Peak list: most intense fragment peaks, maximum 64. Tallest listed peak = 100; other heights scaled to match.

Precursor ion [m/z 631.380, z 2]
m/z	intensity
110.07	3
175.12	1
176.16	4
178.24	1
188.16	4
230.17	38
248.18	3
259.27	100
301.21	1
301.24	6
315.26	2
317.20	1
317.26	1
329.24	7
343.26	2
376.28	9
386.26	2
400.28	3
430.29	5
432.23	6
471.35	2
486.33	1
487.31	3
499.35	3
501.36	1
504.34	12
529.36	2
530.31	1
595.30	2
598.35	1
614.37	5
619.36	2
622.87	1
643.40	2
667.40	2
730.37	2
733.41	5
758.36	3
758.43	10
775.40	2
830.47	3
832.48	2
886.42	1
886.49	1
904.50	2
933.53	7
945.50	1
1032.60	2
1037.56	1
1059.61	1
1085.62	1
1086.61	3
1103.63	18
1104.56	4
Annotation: 230.17 (intact tag), 301.24 (a1), 329.24 (b1), 376.28 (y1), 430.29 (b2), 486.33 (y2-18), 487.31 (y2-17), 501.36 (a3), 504.34 (y2), 529.36 (b3), 619.36 (y3), 622.87 (p-17^2), 643.40 (b4), 733.41 (y4), 758.43 (b5), 832.48 (y5), 886.49 (b6), 933.53 (y6)
Peptide call: [TMT6plex]-VTVNDQK[TMT6plex]
Confidence in the match: almost certain, 99%
Modifications: a TMT 6/10/11-plex tag on the N-terminus and a TMT 6/10/11-plex tag on K7
Chemical formula: C49[13C]8H98N12[15N]2O17
Calculated monoisotopic mass: 1260.7443 Da
Bonds covered: 6 of 6
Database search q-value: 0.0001
Measured neutral mass: 1260.745 Da
Residues the ladder does not order: none

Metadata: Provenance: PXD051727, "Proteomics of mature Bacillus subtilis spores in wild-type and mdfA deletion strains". The sample is from Bacillus subtilis PY79. Digested with trypsin. Run on Orbitrap Fusion.